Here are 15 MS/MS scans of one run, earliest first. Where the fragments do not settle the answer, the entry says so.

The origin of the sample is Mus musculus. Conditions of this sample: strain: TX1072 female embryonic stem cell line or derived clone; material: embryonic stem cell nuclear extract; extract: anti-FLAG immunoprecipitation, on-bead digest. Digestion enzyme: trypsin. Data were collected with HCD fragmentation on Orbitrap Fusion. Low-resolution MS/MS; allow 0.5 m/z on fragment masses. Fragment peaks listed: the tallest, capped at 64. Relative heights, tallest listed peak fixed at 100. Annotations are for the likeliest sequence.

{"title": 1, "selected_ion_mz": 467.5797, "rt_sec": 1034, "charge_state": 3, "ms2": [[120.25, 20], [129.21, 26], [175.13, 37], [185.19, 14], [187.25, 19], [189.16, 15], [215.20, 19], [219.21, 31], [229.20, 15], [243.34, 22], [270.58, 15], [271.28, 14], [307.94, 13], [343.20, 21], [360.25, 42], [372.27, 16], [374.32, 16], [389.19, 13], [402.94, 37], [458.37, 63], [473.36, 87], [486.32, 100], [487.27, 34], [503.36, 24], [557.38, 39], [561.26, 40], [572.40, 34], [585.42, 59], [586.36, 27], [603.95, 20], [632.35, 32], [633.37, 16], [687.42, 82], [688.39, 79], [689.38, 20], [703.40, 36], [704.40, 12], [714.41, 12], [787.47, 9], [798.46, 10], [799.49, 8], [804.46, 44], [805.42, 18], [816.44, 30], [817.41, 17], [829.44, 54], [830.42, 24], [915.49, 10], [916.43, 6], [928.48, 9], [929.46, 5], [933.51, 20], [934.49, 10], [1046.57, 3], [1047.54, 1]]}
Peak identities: 129.21 is a1 | 175.13 is y1 | 229.20 is y2-NH3 | 271.28 is b2 | 343.20 is y3-NH3 | 360.25 is y3 | 372.27 is b3 | 458.37 is y8++ | 473.36 is y4 | 486.32 is b4 | 487.27 is b4 M+1 | 572.40 is y5 | 585.42 is b5 | 586.36 is b5 M+1 | 687.42 is y6 | 714.41 is b6 | 798.46 is y7-H2O | 816.44 is y7 | 817.41 is y7 M+1 | 829.44 is b7 | 830.42 is b7 M+1 | 915.49 is y8 | 916.43 is y8 M+1 | 928.48 is b8 | 929.46 is b8 M+1
First choice: RNTNVEDVLNAR, probability 99%

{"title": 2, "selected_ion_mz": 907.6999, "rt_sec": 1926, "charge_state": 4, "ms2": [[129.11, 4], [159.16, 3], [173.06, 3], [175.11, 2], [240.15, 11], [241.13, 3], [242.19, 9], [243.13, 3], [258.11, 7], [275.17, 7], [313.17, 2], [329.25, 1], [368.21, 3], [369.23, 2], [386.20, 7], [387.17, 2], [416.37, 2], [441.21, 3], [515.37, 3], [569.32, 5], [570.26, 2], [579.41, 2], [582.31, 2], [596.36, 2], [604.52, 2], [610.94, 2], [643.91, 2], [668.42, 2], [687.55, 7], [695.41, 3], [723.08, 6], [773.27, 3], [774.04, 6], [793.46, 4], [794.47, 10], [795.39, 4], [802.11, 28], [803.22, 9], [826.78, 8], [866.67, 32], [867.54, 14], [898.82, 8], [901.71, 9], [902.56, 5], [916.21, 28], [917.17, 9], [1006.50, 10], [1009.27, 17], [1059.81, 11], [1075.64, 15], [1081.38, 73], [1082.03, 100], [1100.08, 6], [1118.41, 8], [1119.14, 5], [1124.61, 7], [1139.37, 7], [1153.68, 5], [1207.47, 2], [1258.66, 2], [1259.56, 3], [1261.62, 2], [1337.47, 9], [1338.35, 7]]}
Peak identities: 159.16 is imm W | 175.11 is y1 | 240.15 is b3-H2O | 242.19 is b5++ | 258.11 is b3 | 368.21 is b4-H2O | 386.20 is b4 | 387.17 is b4 M+1 | 416.37 is y4 | 515.37 is y11++ | 643.91 is y13++ | 687.55 is y14++ | 723.08 is y15++ | 802.11 is y17++ | 866.67 is y18++ | 916.21 is y19++ | 1006.50 is y31+++ | 1009.27 is y20++ | 1059.81 is y21++ | 1075.64 is y33-H2O+++ or y33-NH3+++ | 1081.38 is y33+++ | 1337.47 is y27++
First choice: GSLQPQSGAKPTQASATWVEGTASTRPPSSSTGPGSR as its M+1 isotope, probability 85%

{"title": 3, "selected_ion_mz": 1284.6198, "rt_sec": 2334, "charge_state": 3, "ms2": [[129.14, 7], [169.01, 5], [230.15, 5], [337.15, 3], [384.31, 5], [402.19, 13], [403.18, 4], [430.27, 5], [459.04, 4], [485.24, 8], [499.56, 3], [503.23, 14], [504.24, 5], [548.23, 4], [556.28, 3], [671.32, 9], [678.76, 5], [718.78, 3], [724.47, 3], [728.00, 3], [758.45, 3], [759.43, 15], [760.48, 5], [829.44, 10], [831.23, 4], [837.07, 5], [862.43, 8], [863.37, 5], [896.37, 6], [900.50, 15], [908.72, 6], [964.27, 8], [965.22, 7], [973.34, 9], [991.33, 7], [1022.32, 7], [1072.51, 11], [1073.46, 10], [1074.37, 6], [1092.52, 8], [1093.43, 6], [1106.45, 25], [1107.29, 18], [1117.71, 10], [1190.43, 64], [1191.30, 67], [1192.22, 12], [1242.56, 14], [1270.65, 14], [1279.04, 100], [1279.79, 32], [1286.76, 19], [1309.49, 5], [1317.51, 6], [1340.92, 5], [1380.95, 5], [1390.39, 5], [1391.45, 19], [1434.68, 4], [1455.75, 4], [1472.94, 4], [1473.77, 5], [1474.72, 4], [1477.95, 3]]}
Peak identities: 129.14 is y1-H2O | 230.15 is b2 | 384.31 is b4-H2O | 402.19 is b4 | 403.18 is b4 M+1 | 430.27 is y4-NH3 | 485.24 is b5-H2O | 503.23 is b5 | 504.24 is b5 M+1 | 548.23 is y5 | 671.32 is b7 | 758.45 is b8 | 759.43 is y7 | 760.48 is y7 M+1 | 829.44 is b9 | 862.43 is y8 | 863.37 is y8 M+1 | 900.50 is b10 | 973.34 is y9-H2O | 1072.51 is b12 | 1092.52 is y10 | 1093.43 is y10 M+1 | 1106.45 is y20++ | 1190.43 is y22++ | 1286.76 is b14 | 1390.39 is y26++ | 1434.68 is y13 | 1455.75 is b16-NH3
First choice: TKGDTPASAAGDTLSVPAPAVQHEDTIKTECPNTNEGK as its M+1 isotope, probability 85%

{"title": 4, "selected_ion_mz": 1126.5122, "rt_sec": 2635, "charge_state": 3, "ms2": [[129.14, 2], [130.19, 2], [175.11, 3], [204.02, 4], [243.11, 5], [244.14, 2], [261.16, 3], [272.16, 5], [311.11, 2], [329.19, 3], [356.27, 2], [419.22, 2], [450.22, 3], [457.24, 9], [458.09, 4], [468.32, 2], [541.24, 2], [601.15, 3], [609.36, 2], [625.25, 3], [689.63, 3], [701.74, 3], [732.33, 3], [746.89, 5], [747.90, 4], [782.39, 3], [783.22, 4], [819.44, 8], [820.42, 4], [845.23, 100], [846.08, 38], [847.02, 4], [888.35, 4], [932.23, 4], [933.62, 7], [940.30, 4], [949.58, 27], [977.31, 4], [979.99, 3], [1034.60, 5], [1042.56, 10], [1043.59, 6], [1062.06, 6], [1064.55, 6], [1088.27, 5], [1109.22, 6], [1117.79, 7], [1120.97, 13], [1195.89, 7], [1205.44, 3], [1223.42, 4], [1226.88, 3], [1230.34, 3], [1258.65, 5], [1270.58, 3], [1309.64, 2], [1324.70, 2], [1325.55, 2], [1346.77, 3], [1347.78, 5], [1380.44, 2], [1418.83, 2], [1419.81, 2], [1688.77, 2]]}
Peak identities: 129.14 is y1-H2O | 261.16 is y2 | 457.24 is y4 | 541.24 is y5-NH3 | 609.36 is b5 | 732.33 is y7 | 746.89 is b12++ | 819.44 is y8 | 820.42 is y8 M+1 | 933.62 is b16++ | 1034.60 is b18++ | 1270.58 is b22-H2O++ | 1309.64 is y12
First choice: NRKPINYSQFEDSGNDSDDDFISSSTPVNK as its M+1 isotope, probability 80%

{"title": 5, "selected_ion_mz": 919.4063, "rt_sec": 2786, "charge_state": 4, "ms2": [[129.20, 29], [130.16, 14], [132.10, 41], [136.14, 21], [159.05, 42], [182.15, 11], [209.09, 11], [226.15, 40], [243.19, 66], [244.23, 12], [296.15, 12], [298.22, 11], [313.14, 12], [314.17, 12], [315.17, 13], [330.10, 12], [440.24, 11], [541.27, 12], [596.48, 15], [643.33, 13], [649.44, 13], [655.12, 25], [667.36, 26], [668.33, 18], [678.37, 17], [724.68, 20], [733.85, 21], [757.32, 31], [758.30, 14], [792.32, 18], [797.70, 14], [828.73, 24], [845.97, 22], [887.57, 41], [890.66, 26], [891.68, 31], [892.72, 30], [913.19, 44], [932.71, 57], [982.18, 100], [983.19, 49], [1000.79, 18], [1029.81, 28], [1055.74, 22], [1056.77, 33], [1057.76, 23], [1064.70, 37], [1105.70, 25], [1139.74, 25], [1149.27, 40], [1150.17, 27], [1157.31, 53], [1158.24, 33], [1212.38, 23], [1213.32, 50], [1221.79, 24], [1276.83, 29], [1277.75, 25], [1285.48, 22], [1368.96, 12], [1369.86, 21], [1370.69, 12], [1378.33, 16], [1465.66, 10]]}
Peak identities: 136.14 is imm Y | 159.05 is imm W | 182.15 is y1 | 226.15 is b2-NH3 | 243.19 is b2 | 313.14 is b3-NH3 | 330.10 is b3 | 440.24 is b4-H2O | 667.36 is y5 | 678.37 is b6 | 792.32 is b7 | 797.70 is y12++ | 1056.77 is y16++ | 1105.70 is b18++ | 1149.27 is y18++ | 1213.32 is y19++ | 1378.33 is y21++ | 1465.66 is y11
First choice: NQSQGYNQW[Oxidation]QQGQFWGQKPWSQHYHQGYY, probability 60% / NQSQGYNQWQQGQFW[Oxidation]GQKPWSQHYHQGYY, probability 5%

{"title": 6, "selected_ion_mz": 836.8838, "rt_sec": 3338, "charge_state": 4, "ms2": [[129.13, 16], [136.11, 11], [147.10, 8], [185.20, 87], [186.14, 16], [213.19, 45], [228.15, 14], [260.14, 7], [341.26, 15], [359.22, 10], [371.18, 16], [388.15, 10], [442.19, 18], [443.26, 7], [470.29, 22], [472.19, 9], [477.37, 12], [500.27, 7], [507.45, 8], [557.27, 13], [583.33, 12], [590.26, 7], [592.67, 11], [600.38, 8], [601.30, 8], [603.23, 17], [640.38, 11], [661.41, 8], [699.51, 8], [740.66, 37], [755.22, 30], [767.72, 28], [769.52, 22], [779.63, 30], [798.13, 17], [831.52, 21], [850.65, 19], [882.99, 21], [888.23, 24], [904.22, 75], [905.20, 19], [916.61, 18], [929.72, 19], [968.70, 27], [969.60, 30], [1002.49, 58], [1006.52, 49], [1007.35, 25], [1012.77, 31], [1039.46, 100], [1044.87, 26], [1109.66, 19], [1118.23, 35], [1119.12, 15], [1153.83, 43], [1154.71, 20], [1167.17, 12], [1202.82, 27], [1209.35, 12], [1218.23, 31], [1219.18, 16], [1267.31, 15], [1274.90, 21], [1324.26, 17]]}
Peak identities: 129.13 is y1-H2O | 147.10 is y1 | 185.20 is a2 | 213.19 is b2 | 341.26 is b3 | 477.37 is y4 | 583.33 is b6-NH3 | 590.26 is y5 | 600.38 is b6 | 603.23 is y16+++ | 661.41 is y6 | 699.51 is b7 | 798.13 is y14++ | 882.99 is y23+++ | 904.22 is y16++ | 968.70 is y17++ | 1012.77 is b10 | 1044.87 is y28+++ | 1109.66 is y19++ | 1118.23 is y20-H3PO4++ | 1153.83 is y21-H3PO4++ | 1167.17 is y20++ | 1202.82 is y21++ | 1218.23 is y22-H3PO4++ | 1267.31 is y22++ | 1274.90 is y23-H3PO4++
First choice: IVQGSDVLEADS[Phospho]DEPDDHRVSEPLAISNEK, probability 95%

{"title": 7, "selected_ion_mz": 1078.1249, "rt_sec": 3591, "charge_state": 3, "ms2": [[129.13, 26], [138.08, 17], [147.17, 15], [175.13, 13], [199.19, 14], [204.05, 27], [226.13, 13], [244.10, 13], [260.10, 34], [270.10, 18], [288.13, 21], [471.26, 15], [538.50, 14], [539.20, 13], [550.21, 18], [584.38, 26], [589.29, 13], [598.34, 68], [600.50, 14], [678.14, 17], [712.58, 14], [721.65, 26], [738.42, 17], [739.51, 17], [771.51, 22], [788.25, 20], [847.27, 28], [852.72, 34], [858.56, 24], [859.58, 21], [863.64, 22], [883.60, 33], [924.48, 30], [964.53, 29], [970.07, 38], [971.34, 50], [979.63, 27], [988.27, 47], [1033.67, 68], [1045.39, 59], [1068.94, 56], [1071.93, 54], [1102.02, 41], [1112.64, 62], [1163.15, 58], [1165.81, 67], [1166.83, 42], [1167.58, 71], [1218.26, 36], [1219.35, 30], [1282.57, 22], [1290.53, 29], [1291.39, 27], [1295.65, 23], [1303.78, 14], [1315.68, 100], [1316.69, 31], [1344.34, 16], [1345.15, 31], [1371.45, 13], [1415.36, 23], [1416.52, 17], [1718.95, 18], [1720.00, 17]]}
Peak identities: 129.13 is y1-H2O | 147.17 is y1 | 260.10 is b3-H2O | 270.10 is y5++ | 539.20 is y5 | 584.38 is y11++ or b12++ | 847.27 is b18++ | 883.60 is y16++ | 971.34 is y9 | 1033.67 is y20++ or b21++ | 1068.94 is y21++ | 1112.64 is y22++ | 1167.58 is y11 | 1218.26 is b25++ | 1282.57 is y12 | 1295.65 is b14
First choice: SCSGE[Dehydrated]VTM[Oxidation]LCSAGAGDKPEEDPVSSEESTGFK, probability 10% / SCSGEVT[Dehydrated]M[Oxidation]LCSAGAGDKPEEDPVSSEESTGFK, probability 10% / S[Dehydrated]CSGEVTM[Oxidation]LCSAGAGDKPEEDPVSSEESTGFK, probability 5% / SCS[Dehydrated]GEVTM[Oxidation]LCSAGAGDKPEEDPVSSEESTGFK, probability 5%

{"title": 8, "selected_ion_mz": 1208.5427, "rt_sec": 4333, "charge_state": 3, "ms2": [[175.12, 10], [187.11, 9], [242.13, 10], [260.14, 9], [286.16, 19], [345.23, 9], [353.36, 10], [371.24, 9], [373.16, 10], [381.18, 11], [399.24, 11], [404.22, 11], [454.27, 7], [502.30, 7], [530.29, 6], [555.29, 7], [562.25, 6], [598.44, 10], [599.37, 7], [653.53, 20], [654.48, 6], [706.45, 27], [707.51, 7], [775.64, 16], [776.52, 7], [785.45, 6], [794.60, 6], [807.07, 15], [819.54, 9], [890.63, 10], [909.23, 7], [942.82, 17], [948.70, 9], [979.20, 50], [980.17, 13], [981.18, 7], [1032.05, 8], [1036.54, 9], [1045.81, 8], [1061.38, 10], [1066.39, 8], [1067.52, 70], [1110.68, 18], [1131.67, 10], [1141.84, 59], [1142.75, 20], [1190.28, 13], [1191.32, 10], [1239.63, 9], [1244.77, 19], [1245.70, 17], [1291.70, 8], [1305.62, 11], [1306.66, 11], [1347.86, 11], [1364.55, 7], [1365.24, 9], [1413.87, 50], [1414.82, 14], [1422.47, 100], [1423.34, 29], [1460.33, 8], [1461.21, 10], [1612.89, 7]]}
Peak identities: 187.11 is b2 | 286.16 is b3 | 371.24 is a4 | 381.18 is b4-H2O | 399.24 is b4 | 502.30 is a5 | 530.29 is b5 | 562.25 is y5 | 653.53 is y13++ | 775.64 is y15++ | 1032.05 is y19++ or y29+++ | 1305.62 is y13 | 1460.33 is y27++ | 1612.89 is y30++
First choice: EGVLMSSPEEGGEEERDLEPFPNGSATESLNMGK as its M+1 isotope, probability 55% / EGVLMSSPEEGGEEERDLEPFPN[Deamidated]GSATESLNMGK, probability 10%

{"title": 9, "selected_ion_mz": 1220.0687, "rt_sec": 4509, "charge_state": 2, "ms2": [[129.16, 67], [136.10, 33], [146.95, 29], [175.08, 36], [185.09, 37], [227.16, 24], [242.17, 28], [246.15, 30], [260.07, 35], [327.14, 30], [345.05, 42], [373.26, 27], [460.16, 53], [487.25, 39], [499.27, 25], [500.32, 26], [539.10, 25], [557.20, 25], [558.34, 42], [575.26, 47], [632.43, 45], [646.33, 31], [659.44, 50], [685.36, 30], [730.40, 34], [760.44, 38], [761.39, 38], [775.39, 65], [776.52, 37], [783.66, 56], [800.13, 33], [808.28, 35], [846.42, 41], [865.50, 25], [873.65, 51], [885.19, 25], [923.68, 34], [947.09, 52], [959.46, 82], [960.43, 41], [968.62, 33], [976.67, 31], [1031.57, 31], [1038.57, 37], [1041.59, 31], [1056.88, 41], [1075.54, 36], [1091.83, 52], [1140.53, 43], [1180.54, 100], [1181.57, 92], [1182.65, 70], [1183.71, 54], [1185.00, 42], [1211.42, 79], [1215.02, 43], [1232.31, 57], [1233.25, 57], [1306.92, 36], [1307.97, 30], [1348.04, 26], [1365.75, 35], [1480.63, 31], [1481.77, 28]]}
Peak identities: 129.16 is y1-H2O | 146.95 is y1 | 246.15 is y2 | 327.14 is b3-H2O | 345.05 is b3 | 460.16 is b4 | 487.25 is y4 | 557.20 is b5-H2O | 558.34 is y5 | 575.26 is b5 | 646.33 is b6 | 659.44 is y6 | 760.44 is y7 | 775.39 is b7 | 776.52 is b7 M+1 | 846.42 is b8 | 873.65 is y8 | 959.46 is b9 | 960.43 is b9 M+1 | 1211.42 is precursor-H2O++ | 1480.63 is y14 | 1481.77 is y14 M+1
First choice: KTDDDAEAICS[Dehydrated]M[Oxidation]CNALTTAQIVK, probability 85%

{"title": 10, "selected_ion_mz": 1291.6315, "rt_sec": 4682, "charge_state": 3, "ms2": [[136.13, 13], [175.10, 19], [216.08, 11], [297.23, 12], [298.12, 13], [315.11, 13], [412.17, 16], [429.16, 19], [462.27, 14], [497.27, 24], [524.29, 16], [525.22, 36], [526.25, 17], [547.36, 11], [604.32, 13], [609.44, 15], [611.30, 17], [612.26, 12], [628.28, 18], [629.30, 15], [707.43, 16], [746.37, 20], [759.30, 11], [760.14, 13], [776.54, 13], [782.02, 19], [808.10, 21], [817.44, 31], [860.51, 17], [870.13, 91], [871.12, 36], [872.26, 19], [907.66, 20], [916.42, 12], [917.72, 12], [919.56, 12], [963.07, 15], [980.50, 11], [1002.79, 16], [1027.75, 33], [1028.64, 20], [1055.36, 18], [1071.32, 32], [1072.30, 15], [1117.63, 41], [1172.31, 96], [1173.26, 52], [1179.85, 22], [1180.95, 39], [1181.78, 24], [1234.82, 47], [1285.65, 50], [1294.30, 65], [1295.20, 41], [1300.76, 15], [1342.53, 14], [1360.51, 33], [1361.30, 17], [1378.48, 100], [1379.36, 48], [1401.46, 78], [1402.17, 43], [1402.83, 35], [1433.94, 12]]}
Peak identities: 136.13 is imm Y | 175.10 is y1 | 216.08 is b2 | 297.23 is b3-H2O | 298.12 is b3-NH3 | 315.11 is b3 | 412.17 is b4-NH3 | 429.16 is b4 | 462.27 is y4 | 524.29 is b5-H2O | 609.44 is y5 | 611.30 is b6-H2O | 746.37 is y6 | 808.10 is y13++ | 817.44 is y7 | 916.42 is y8 | 1027.75 is y17++ | 1071.32 is y18++ | 1117.63 is b11 | 1180.95 is y20++ | 1294.30 is y22++ | 1300.76 is y11 | 1378.48 is y24++
First choice: QSVNISLSGCQPAPEGYSPTLQWQQQQVAHFSTVR as its M+1 isotope, probability 85%

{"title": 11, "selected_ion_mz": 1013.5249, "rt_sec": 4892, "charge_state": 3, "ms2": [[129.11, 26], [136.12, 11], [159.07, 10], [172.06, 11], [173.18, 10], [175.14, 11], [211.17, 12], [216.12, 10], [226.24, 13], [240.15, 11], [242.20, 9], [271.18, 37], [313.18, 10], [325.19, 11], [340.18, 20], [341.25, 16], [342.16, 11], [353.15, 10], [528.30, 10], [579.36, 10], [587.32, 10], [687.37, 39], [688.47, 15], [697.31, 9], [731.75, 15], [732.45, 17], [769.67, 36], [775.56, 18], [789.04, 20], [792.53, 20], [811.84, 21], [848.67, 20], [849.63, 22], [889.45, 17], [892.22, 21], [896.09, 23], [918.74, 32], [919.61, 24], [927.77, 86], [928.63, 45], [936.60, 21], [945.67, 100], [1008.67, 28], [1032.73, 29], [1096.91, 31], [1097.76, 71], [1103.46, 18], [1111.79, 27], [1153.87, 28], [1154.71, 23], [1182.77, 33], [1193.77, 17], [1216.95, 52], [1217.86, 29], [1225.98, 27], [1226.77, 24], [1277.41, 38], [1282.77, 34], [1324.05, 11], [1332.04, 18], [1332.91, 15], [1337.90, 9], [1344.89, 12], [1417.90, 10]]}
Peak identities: 242.20 is b3-H2O | 687.37 is b7 | 688.47 is b7 M+1 | 732.45 is y8 | 789.04 is b24+++ | 792.53 is b16++ | 945.67 is b29+++ | 1097.76 is b22++ | 1182.77 is b24++ | 1282.77 is b13 or b26++ | 1417.90 is b29++
First choice: GDSVSKLPKGPSEN[Deamidated]GELSAPLELGSLVNGVS, probability 35%

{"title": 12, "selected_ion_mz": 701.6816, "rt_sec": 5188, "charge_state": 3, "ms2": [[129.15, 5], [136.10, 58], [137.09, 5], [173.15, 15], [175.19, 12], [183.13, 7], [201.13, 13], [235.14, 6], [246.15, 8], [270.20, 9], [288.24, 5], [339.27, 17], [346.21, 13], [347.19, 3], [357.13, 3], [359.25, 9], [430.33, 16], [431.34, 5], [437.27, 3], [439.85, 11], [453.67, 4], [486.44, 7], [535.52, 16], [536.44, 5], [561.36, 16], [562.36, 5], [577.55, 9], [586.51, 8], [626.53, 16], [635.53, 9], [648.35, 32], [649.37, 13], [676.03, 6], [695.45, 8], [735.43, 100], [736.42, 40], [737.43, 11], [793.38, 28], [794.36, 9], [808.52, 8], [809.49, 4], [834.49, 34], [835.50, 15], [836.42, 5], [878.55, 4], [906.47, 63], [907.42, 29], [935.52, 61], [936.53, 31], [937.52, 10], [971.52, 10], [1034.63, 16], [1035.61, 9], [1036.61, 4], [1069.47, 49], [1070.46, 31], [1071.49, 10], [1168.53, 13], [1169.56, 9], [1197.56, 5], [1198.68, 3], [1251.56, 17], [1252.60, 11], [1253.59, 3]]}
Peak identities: 129.15 is a1 | 136.10 is imm Y | 175.19 is y1 | 246.15 is y2 | 270.20 is b2 | 339.27 is b3-H3PO4 | 359.25 is y3 | 430.33 is y4 | 431.34 is y4 M+1 | 437.27 is b3 | 453.67 is b8++ | 486.44 is b9-H3PO4++ | 535.52 is b9++ | 561.36 is y5 | 562.36 is y5 M+1 | 586.51 is b11-H3PO4++ | 626.53 is b11-H2O++ | 635.53 is b11++ | 648.35 is y6 | 649.37 is y6 M+1 | 676.03 is b12-H2O++ | 695.45 is b7-H3PO4 | 735.43 is y7 | 736.42 is y7 M+1 | 793.38 is b7 | 794.36 is b7 M+1 | 808.52 is b8-H3PO4 | 809.49 is b8-H3PO4 M+1 | 834.49 is y8 | 835.50 is y8 M+1 | 878.55 is a8 | 906.47 is b8 | 907.42 is b8 M+1 | 935.52 is y9 | 936.53 is y9 M+1 | 971.52 is b9-H3PO4 | 1034.63 is y10 | 1035.61 is y10 M+1 | 1069.47 is b9 | 1070.46 is b9 M+1 | 1168.53 is b10 | 1169.56 is b10 M+1 | 1197.56 is y11 | 1198.68 is y11 M+1
First choice: RLS[Phospho]PGSDIYVTVSSMALAR, probability 50% / RLSPGS[Phospho]DIYVTVSSMALAR, probability 45%

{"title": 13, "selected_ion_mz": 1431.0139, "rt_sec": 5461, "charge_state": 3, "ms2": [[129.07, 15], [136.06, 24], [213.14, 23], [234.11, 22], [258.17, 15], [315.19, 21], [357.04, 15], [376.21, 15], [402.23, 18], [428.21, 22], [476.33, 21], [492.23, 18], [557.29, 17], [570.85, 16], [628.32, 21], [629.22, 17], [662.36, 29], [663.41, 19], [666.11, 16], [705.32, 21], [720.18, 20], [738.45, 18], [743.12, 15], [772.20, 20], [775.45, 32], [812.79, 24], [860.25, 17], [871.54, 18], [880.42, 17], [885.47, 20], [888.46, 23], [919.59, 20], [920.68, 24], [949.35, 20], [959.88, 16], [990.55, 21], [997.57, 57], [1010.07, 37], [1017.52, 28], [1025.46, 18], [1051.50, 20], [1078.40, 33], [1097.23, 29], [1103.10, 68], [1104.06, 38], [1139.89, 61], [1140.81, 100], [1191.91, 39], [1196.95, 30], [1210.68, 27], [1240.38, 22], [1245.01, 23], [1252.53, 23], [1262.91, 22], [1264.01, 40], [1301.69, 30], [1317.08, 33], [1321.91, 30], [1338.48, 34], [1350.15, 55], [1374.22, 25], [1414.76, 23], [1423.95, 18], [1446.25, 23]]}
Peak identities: 129.07 is y1-H2O | 234.11 is y2 | 476.33 is y4 | 720.18 is b6 | 738.45 is y6 | 1078.40 is y9 | 1103.10 is y19++ | 1140.81 is b21-H2O++ | 1210.68 is y21++ | 1301.69 is y35+++ | 1321.91 is y11 | 1446.25 is y26++
First choice: FLQDTDMEQGFSGGFPISKPDGISEREQDLQVFDLESK as its M+1 isotope, probability 60%

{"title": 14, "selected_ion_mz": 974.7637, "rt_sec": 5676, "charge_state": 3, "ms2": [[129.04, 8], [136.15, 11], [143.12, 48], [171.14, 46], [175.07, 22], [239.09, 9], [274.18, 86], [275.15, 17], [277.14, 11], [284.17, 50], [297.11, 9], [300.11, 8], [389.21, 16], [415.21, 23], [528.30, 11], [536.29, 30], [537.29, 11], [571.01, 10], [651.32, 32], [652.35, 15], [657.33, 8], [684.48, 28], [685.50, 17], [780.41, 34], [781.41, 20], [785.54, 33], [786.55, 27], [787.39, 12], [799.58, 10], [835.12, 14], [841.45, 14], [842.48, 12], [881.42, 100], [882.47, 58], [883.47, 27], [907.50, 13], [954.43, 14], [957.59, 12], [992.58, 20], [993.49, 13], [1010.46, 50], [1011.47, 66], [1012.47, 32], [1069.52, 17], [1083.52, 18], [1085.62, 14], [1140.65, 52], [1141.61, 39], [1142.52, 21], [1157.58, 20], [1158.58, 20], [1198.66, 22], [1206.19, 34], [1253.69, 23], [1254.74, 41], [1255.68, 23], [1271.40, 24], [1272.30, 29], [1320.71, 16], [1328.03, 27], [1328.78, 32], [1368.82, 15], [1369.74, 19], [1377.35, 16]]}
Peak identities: 143.12 is a2 | 171.14 is b2 | 175.07 is y1 | 274.18 is y2 | 284.17 is b3 | 389.21 is y3 | 415.21 is b4 | 528.30 is b5 | 536.29 is y4 | 537.29 is y4 M+1 | 571.01 is b10++ | 651.32 is y5 | 652.35 is y5 M+1 | 684.48 is b6 | 780.41 is y6 | 781.41 is y6 M+1 | 785.54 is b7 | 881.42 is y7 | 907.50 is y15-H3PO4++ | 1010.46 is y8 | 1011.47 is b9 | 1012.47 is b9 M+1 | 1069.52 is y17++ | 1140.65 is b10 | 1141.61 is b10 M+1 | 1157.58 is y9 | 1253.69 is b11 | 1254.74 is y20++ | 1368.82 is b12
First choice: AVLMIRTPEELDDS[Phospho]DFETEDFDVR, probability 95%

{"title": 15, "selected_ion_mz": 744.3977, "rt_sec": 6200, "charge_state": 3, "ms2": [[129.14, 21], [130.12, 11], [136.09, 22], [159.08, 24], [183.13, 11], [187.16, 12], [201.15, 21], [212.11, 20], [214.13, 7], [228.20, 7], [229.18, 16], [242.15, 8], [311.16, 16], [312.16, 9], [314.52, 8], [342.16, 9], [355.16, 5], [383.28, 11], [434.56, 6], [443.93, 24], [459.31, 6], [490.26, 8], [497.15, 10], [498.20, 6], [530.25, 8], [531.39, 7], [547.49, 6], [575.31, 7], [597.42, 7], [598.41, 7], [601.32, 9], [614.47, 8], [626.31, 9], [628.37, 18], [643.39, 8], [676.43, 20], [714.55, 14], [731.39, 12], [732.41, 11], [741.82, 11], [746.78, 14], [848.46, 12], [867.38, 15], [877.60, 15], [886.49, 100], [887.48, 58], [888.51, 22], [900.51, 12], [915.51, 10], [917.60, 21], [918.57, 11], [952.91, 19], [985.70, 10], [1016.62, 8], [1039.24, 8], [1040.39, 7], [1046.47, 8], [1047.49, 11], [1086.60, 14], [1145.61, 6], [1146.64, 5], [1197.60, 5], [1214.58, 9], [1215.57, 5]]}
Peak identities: 129.14 is y1-H2O | 159.08 is imm W | 214.13 is a2 | 242.15 is b2 | 311.16 is b3-H2O | 383.28 is b4-NH3 | 443.93 is y8++ | 459.31 is b8++ | 530.25 is b5-NH3 | 547.49 is b5 | 575.31 is y5 | 601.32 is b6-NH3 | 614.47 is b11-H2O++ | 676.43 is y6 | 731.39 is b7 | 886.49 is y8 | 887.48 is y8 M+1 | 900.51 is b8-NH3 | 917.60 is b8 | 918.57 is b8 M+1 | 985.70 is y9 | 1016.62 is b9 | 1086.60 is y10 | 1197.60 is y11-NH3 | 1214.58 is y11 | 1215.57 is y11 M+1
First choice: QLSAFAIWVQTVPLTCNNPK as its M+1 isotope, probability 99%